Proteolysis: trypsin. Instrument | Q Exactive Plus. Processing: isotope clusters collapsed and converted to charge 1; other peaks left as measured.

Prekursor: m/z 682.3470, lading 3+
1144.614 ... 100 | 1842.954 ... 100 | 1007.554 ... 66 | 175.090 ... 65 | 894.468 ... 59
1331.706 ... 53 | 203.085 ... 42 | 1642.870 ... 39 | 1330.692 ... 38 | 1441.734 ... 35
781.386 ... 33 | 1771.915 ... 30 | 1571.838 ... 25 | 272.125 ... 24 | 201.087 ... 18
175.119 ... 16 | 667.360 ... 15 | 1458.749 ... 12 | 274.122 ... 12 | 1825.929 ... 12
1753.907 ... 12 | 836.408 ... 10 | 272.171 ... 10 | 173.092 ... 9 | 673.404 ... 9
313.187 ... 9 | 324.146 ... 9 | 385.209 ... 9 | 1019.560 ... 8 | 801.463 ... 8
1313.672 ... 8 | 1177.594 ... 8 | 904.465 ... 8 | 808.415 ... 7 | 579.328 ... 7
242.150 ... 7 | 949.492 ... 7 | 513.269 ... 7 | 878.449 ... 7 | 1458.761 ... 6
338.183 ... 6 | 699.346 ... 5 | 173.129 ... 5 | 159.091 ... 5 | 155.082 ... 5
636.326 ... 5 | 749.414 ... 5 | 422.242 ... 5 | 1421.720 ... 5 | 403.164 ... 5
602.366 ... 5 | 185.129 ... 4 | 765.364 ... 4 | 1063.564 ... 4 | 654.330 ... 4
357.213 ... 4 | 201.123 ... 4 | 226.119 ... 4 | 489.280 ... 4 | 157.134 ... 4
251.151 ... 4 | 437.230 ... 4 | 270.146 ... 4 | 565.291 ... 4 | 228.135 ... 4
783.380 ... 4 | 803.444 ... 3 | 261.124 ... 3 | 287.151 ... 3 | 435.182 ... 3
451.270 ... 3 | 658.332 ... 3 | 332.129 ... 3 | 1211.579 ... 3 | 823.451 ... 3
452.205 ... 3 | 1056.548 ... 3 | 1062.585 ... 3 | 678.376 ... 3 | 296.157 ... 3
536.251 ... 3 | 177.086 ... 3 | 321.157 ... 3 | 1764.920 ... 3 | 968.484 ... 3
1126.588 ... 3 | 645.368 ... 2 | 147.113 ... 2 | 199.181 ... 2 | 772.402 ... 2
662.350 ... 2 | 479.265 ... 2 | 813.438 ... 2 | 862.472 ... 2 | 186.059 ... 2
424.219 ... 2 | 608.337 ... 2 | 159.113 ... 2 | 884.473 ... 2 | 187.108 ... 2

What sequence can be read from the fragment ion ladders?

The neutral mass of the precursor (m/z 682.3470, 3+) is 2044.019 Da.

Stepping through the y ions from the C-terminus, beginning from water plus a proton (19.018):
y1 175.119: +156.101 = R
y2 338.183: +163.064 = Y
y3 451.270: +113.087 = L/I
y? 579.328: +128.058 = a gap, perhaps Q, or A + G
y? 781.386: +202.058 = a gap, perhaps A + M, or D + S
y? 894.468: +113.082 = L/I
y? 1007.554: +113.086 = L/I
y? 1144.614: +137.060 = H
y? 1330.692: +186.078 = W
y? 1458.749: +128.057 = Q
y? 1571.838: +113.089 = L/I
y? 1642.870: +71.032 = A
y? 1771.915: +129.045 = E
y? 1842.954: +71.039 = A
Difference between MH+ and the last y ion: 202.07 = a gap, perhaps A + M, or D + S

Take a proton (1.007) as the start and read the b series from the N-terminus:
b2 203.085: +202.078 = a gap, perhaps A + M, or D + S, or T + T
b3 274.122: +71.037 = A
b4 403.164: +129.042 = E

Putting the steps together: <gap 202.078>AEALQWHLL<gap 202.058><gap 128.058>LYR. This is not a full sequence. Each L may be isoleucine.

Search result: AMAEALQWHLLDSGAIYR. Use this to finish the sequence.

202.078 Da is AM, whose residues add up to 202.078.
202.058 Da is DS, whose residues add up to 202.059.
128.058 Da is GA, whose residues add up to 128.059.
Peptide mass: 2044.020 Da (calculated).

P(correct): 99%
Peaks accounted for: internal AL-CO at 157.134, W immonium at 159.091, internal AE-CO at 173.092, a2 at 175.090, y1 at 175.119, internal AL at 185.129, internal AE at 201.087, b2 at 203.085, internal LQ at 242.150, internal HL at 251.151, internal AEA at 272.125, b3 at 274.122, internal ALQ at 313.187, y2-NH3 at 321.157, internal WH at 324.146, internal MAE at 332.129, y2 at 338.183, internal AEAL at 385.209, b4 at 403.164, internal WHL at 437.230, y3 at 451.270, internal QWH at 452.205, internal HLLD at 479.265, internal LQWH at 565.291, y5 at 579.328, y7 at 781.386, y8 at 894.468, y9 at 1007.554, y10 at 1144.614, y11-NH3 at 1313.672, y11 at 1330.692, y11 isotope at 1331.706, y12-NH3 at 1441.734, y12 at 1458.749, y13 at 1571.838, y14 at 1642.870, y15-H2O at 1753.907, y15 at 1771.915, y16-NH3 at 1825.929, y16 at 1842.954